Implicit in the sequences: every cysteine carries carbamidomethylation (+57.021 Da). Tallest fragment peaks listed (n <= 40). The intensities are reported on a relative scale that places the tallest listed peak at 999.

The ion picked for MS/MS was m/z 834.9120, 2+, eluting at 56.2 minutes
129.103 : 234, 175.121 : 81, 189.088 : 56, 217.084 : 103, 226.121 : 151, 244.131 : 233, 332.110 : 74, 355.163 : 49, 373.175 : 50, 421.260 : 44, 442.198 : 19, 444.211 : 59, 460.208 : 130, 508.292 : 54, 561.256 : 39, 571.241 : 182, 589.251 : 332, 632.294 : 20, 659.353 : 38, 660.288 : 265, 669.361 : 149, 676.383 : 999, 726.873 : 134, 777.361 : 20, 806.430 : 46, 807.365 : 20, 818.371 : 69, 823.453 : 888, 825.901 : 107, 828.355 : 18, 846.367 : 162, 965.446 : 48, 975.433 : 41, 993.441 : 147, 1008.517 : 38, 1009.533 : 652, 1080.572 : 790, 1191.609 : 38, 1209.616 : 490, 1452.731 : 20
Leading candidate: SEDKEAWFPASFVR
Match probability: 0.99
Monoisotopic mass: 1667.7944 Da | Precursor error: +9.0 ppm | From protein: Spermatogenesis-associated protein 13 (SPATA13, Q96N96)
Peak labels:
- y1, 175.121
- y3, 421.260
- y4, 508.292
- y6, 676.383
- y7, 823.453
- y8, 1009.533
- y9, 1080.572
- y10, 1209.616
- y11²⁺, 669.361
- y12, 1452.731
- y12²⁺, 726.873
- b2, 217.084
- b3, 332.110
- b4, 460.208
- b5, 589.251
- b6, 660.288
- b7, 846.367
- b8, 993.441
- y6-NH3, 659.353
- y7-NH3, 806.430
- y10-H2O, 1191.609
- b4-H2O, 442.198
- b5-H2O, 571.241
- b7-H2O, 828.355
- b8-H2O, 975.433
- a2, 189.088
- a5, 561.256
- a6, 632.294
- a7, 818.371
- a8, 965.446
- p-H2O²⁺, 825.901
- int DK, 244.131
- int EDK-H2O, 355.163
- int EDK, 373.175
- int DKEA, 444.211

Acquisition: Derived from Homo sapiens. Peptides were generated by digestion with trypsin. Spectra were acquired by HCD fragmentation.